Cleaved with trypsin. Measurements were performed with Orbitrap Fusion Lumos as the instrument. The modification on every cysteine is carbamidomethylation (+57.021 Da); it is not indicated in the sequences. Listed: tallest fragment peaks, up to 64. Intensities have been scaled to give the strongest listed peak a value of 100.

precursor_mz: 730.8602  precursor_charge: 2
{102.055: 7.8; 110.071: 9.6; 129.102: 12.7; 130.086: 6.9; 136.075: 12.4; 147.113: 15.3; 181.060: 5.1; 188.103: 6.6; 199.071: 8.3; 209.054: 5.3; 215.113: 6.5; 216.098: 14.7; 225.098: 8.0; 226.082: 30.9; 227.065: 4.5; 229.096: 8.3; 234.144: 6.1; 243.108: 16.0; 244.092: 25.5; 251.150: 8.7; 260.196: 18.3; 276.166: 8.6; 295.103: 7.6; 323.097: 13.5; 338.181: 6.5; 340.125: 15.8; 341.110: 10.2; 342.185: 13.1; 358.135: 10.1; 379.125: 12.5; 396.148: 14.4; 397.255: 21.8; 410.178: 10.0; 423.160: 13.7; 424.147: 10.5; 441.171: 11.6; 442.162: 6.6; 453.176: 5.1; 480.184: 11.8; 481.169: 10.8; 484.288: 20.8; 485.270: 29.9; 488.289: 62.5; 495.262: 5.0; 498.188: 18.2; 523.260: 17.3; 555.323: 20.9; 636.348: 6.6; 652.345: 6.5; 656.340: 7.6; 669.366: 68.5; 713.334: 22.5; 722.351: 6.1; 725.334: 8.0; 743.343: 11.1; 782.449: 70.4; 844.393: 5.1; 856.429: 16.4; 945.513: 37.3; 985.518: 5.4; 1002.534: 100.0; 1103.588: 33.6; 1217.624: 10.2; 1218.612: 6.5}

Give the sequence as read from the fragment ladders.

Given a precursor m/z of 730.8602 and a charge of 2+, the neutral mass equals 1459.706 Da.

y series, C-terminal residue first, counted from water plus a proton (19.018):
y1 147.113: +128.095 = K
y2 260.196: +113.083 = L/I
y3 397.255: +137.059 = H
y4 484.288: +87.033 = S
y5 555.323: +71.035 = A
y6 669.366: +114.043 = N
y7 782.449: +113.083 = L/I
y8 945.513: +163.064 = Y
y9 1002.534: +57.021 = G
y10 1103.588: +101.054 = T
y11 1217.624: +114.036 = N
End of the y ladder to MH+: 243.09 = a gap (could be D + Q, or E + N, or G + W, in either order)

b ladder from the N-terminus, baseline proton = 1.007:
b2 244.092: +243.085 = a gap (could be D + Q, or E + N, or G + W, in either order)
b3 358.135: +114.043 = N

These singly charged ions give only part of the sequence: {243.085}NTGYLNASHLK. Mass does not tell L from I, so L stands for either.

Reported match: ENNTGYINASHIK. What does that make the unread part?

243.085 = EN (calculated 243.086)
Whole peptide: calculated 1459.706 Da, measured 1459.706.

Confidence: firm, 99%
Fragment ions: 147.113 = y1 | 260.196 = y2 | 397.255 = y3 | 484.288 = y4 | 555.323 = y5 | 669.366 = y6 | 782.449 = y7 | 945.513 = y8 | 1002.534 = y9 | 1103.588 = y10 | 1217.624 = y11 | 244.092 = b2 | 358.135 = b3 | 129.102 = y1-H2O | 130.086 = y1-NH3 | 652.345 = y6-NH3 | 226.082 = b2-H2O | 227.065 = b2-NH3 | 340.125 = b3-H2O | 341.110 = b3-NH3 | 441.171 = b4-H2O | 498.188 = b5-H2O | 102.055 = a1 | 216.098 = a2 | 722.351 = prec-NH3++ | 225.098 = internal-SH | 251.150 = internal-HI | 338.181 = internal-SHI | 410.178 = internal-NASH | 110.071 = H immonium | 136.075 = Y immonium